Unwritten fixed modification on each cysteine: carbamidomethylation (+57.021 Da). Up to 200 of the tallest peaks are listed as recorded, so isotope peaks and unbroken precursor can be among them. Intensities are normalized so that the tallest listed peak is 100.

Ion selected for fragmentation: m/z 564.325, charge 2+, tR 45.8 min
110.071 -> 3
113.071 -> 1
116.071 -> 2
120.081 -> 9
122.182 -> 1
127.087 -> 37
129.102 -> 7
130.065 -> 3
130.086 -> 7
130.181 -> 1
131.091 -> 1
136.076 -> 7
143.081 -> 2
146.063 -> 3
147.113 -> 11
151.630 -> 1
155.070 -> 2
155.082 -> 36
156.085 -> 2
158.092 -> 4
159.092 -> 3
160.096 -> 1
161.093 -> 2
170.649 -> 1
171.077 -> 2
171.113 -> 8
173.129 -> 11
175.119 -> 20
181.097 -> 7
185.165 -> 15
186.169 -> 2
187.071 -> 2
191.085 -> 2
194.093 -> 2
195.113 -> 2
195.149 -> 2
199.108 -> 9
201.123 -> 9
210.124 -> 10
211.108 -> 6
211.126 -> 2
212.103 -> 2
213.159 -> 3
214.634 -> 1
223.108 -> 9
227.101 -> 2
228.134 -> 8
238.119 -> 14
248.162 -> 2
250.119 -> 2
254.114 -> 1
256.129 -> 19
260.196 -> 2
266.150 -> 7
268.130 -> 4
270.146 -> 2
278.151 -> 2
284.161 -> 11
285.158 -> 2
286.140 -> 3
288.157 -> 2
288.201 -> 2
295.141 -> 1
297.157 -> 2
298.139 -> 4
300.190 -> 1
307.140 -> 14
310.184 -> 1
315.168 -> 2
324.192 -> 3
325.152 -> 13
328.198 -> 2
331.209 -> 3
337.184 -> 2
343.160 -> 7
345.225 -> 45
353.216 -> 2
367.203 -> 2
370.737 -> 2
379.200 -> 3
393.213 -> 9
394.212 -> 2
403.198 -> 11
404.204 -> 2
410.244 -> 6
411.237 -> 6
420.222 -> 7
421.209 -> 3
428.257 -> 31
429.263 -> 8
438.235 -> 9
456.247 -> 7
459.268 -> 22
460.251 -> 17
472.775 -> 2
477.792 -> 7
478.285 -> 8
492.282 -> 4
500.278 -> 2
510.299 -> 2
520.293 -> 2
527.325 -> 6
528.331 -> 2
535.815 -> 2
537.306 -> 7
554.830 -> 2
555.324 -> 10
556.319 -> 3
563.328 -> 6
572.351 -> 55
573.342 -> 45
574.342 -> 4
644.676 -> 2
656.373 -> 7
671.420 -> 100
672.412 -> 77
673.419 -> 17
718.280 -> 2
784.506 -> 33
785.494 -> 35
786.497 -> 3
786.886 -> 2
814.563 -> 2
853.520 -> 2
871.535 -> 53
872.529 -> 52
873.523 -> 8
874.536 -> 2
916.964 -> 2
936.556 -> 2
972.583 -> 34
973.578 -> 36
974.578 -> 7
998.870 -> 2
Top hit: GPTSLVLN(+0.98)GIR
Reliability: firm, 98%
Monoisotopic mass: 1126.6346 Da; Residues the ladder does not order: none
What each peak is:
- a(2)+, 127.087
- b(2)+, 155.082
- b(2)+ M+1, 156.085
- y(1)-NH3+, 158.092
- int GI, 171.113
- int SL-CO, 173.129
- y(1)+, 175.119
- int PT-H2O, 181.097
- int LV-CO, 185.165
- int LV-CO M+1, 186.169
- int PT, 199.108
- int SL, 201.123
- int LV, 213.159
- a(3)+, 228.134
- b(3)-H2O+, 238.119
- b(3)+, 256.129
- int PTS-H2O, 268.130
- int PTS, 286.140
- y(2)+, 288.201
- int SLV, 300.190
- a(4)+, 315.168
- b(4)-H2O+, 325.152
- y(3)-NH3+, 328.198
- b(4)+, 343.160
- y(3)+, 345.225
- y(8)-NH3++, 428.257
- b(5)-H2O+, 438.235
- b(5)+, 456.247
- y(4)+, 460.251
- y(9)-H2O++, 478.285
- y(10)++, 535.815
- b(6)-H2O+, 537.306
- b(6)+, 555.324
- y(5)-NH3+, 556.319
- y(5)+, 573.342
- y(5)+ M+1, 574.342
- y(6)+, 672.412
- y(6)+ M+1, 673.419
- y(7)+, 785.494
- y(7)+ M+1, 786.497
- y(9)+, 973.578
- y(9)+ M+1, 974.578

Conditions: The origin of the sample is Homo sapiens. The protease used was trypsin. The method of fragmentation was HCD.